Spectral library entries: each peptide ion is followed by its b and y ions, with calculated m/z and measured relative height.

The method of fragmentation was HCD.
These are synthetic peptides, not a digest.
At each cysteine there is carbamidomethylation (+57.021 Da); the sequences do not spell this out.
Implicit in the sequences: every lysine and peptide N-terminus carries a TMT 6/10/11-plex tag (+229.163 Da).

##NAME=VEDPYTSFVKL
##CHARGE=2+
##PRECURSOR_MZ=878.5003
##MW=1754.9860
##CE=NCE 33
m/z         Intensität  Zuordnung
-----------------------------------
329.239     0.18        b1
458.281     0.16        b2
489.360     0.17        y2
573.308     1.00        b3
588.428     0.07        y3
670.361     0.01        b4
735.497     0.03        y4
812.953     0.14        b10++
833.424     0.02        b5
923.576     0.03        y6
934.472     0.02        b6
1021.504    0.01        b7
1168.572    0.01        b8
1183.692    0.24        y8
1267.641    0.02        b9
1298.719    0.02        y9
1427.762    0.01        y10
END

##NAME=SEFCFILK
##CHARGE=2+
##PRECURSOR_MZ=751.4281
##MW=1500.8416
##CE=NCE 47
m/z         Intensität  Zuordnung
-----------------------------------
317.202     0.57        b1
376.276     0.59        y1
446.245     1.00        b2
489.360     0.32        y2
593.313     0.41        b3
602.444     0.12        y3
749.512     0.03        y4
753.344     0.58        b4
900.412     0.18        b5
909.543     0.02        y5
1013.496    0.03        b6
END

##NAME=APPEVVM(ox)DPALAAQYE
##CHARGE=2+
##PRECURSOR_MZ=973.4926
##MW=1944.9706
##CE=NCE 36
m/z         Intensität  Zuordnung
-----------------------------------
148.060     0.29        y1
301.207     0.58        b1
311.124     0.50        y2
398.260     0.11        b2
439.182     0.04        y3
495.313     0.01        b3
510.219     0.01        y4
624.355     0.54        b4
723.424     1.00        b5
822.492     0.71        b6
969.528     0.26        b7
1084.555    0.52        b8
1252.645    0.10        b10
1365.729    0.04        b11
1436.766    0.02        b12
END

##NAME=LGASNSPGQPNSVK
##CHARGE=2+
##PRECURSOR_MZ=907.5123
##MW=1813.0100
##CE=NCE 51
m/z         Intensität  Zuordnung
-----------------------------------
343.254     0.81        b1
376.276     0.63        y1
400.276     1.00        b2
471.313     0.63        b3
475.344     0.14        y2
558.345     0.40        b4
562.376     0.13        y3
672.388     0.45        b5
676.419     0.05        y4
759.420     0.12        b6
773.472     0.10        y5
913.494     0.04        b8
END

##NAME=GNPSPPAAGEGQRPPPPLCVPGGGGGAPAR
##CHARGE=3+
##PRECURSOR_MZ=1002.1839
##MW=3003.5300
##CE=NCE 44
m/z         Intensität  Zuordnung
-----------------------------------
172.108     0.03        y3++
175.119     0.42        y1
287.192     0.55        b1
343.209     0.13        y3
401.235     1.00        b2
414.246     0.04        y4
471.267     0.04        y5
498.287     0.26        b3
585.319     0.55        b4
681.851     0.07        y15++
699.353     0.06        y9
724.876     0.04        b13++
778.904     0.03        y17++
796.406     0.60        y10
850.462     0.10        b7
895.474     0.11        y11
921.499     0.06        b8
949.494     0.06        y20++
975.523     0.04        b18++
1055.505    0.11        y12
1107.563    0.05        b10
1168.589    0.06        y13
1210.621    0.04        b23++
1265.642    0.21        y14
1267.642    0.03        b25++
1302.659    0.06        y28++
1362.695    0.27        y15
1459.747    0.19        y16
1556.800    0.37        y17
END